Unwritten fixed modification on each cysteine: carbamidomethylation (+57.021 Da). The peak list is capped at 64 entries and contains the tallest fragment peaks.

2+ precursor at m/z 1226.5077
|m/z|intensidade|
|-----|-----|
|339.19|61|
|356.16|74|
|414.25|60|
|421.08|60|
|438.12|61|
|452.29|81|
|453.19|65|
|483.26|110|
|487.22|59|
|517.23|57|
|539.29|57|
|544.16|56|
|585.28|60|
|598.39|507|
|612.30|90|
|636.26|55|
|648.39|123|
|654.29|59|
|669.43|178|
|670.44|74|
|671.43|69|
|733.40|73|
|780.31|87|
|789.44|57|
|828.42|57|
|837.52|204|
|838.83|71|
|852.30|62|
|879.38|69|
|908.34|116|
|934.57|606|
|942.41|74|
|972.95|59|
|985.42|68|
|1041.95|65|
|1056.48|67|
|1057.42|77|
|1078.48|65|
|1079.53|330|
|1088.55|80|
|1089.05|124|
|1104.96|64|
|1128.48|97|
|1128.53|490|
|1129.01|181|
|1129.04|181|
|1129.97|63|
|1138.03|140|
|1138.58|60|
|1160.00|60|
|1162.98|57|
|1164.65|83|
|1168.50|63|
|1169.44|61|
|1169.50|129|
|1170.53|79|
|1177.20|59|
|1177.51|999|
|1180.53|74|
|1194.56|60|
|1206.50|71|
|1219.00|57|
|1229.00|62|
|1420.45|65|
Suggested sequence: KRES[+79.9663]ES[+79.9663]ES[+79.9663]DETPPAAPQLIK - 0.50; or KRES[+79.9663]ESES[+79.9663]DET[+79.9663]PPAAPQLIK - 0.15; or KRES[+79.9663]ES[+79.9663]ESDET[+79.9663]PPAAPQLIK - 0.05; or KRESES[+79.9663]ES[+79.9663]DET[+79.9663]PPAAPQLIK - 0.05
Explained peaks (best match):
parent-H3PO4^2+: 1177.51
y9: 934.57
y5: 598.39
y8: 837.52
y6: 669.43
b7-H3PO4: 908.34
b5-H3PO4: 612.30
y11: 1164.65
int(PQLI): 452.29
b11-H3PO4: 1420.45
b3: 414.25

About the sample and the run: The origin of the sample is Homo sapiens. The digest was prepared with trypsin. Note that the instrument was autoflex.